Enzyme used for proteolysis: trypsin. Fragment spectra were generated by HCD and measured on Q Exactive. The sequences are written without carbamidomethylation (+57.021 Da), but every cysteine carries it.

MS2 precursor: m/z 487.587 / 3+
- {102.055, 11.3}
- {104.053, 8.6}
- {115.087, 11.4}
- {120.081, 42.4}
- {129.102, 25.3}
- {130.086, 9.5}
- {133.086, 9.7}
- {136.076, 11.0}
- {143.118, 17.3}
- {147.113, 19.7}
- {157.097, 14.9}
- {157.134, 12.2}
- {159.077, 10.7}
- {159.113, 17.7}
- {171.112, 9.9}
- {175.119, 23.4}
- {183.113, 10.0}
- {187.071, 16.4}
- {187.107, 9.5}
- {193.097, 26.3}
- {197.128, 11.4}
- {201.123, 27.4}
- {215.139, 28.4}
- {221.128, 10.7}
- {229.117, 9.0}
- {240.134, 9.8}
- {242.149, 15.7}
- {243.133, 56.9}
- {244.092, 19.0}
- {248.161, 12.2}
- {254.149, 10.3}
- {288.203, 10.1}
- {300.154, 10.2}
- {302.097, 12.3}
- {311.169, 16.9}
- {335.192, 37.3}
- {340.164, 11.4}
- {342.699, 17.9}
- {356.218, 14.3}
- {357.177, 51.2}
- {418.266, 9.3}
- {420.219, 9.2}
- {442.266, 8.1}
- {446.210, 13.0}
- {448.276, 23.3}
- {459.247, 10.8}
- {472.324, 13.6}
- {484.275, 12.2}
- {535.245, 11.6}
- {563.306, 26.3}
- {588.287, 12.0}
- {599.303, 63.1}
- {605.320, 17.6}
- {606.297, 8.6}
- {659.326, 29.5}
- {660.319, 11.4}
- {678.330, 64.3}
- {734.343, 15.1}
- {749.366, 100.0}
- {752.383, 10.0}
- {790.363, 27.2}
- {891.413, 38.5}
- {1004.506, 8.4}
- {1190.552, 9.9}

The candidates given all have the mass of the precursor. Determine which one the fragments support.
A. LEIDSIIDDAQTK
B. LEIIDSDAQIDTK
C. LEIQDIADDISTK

C: LEIQDIADDISTK. b and y ion matches: 4 for A, 4 for B and 11 for C.

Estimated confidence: 0.99
Annotated peaks: 147.113 y1; 248.161 y2; 335.192 y3; 448.276 y4; 563.306 y5; 678.330 y6; 749.366 y7; 243.133 b2; 356.218 b3; 484.275 b4; 599.303 b5; 129.102 y1-18; 130.086 y1-17; 660.319 y6-18; 215.139 a2; 300.154 int DIA; 302.097 int ADD; 357.177 int IQD; 102.055 imm. E